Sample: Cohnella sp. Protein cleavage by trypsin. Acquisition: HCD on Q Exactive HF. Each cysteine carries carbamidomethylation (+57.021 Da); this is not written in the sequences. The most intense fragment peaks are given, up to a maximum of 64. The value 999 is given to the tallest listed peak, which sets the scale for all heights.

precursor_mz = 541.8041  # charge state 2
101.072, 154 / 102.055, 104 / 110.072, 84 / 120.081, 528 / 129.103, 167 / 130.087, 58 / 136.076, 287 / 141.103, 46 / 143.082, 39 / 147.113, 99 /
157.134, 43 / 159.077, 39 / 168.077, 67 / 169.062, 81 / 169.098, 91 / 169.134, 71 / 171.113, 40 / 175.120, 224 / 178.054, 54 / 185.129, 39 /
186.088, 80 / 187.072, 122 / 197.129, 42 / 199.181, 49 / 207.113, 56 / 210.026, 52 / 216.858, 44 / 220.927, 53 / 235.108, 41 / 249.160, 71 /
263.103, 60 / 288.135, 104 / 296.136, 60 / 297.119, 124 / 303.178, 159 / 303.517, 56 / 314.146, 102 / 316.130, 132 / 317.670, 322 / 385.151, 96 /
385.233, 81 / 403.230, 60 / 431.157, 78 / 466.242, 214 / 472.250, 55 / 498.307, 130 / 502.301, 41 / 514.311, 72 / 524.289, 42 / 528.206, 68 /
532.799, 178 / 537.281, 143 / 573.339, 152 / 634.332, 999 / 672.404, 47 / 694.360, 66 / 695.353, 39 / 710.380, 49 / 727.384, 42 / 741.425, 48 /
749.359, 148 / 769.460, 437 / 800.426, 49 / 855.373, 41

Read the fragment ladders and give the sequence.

Precursor m/z 541.8041, charge 2+, neutral mass 1081.594 Da.

With water plus a proton (19.018) as the starting point, the y ladder from the C-terminus reads:
y1 175.120: +156.102 = R
y3 403.230: +228.110 = a gap consistent with D + L/I, or E + V, or M + P
y4 502.301: +99.071 = V
y5 573.339: +71.038 = A
y6 672.404: +99.065 = V
y7 769.460: +97.056 = P
What is left from the last y ion to MH+: 313.14 = an unassigned stretch

b series (read from the N-terminus; start 1.007, a proton):
b2 186.088: +185.081 = a gap consistent with A + N, or G + Q
b3 314.146: +128.058 = Q

Sequence with mass gaps: {185.081}QPVAV{228.110}R.

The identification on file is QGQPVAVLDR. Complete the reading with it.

185.081 = QG (calculated 185.080)
228.110 = LD (calculated 228.111)
Peptide mass: 1081.588 Da (calculated).

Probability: 99%
Explained peaks: y1 (175.12), y3 (403.23), y4 (502.30), y5 (573.34), y6 (672.40), y7 (769.46), y7(2+) (385.23), b2 (186.09), b3 (314.15), b2-H2O (168.08), b2-NH3 (169.06), b3-H2O (296.14), b3-NH3 (297.12), a1 (101.07), prec-H2O(2+) (532.80)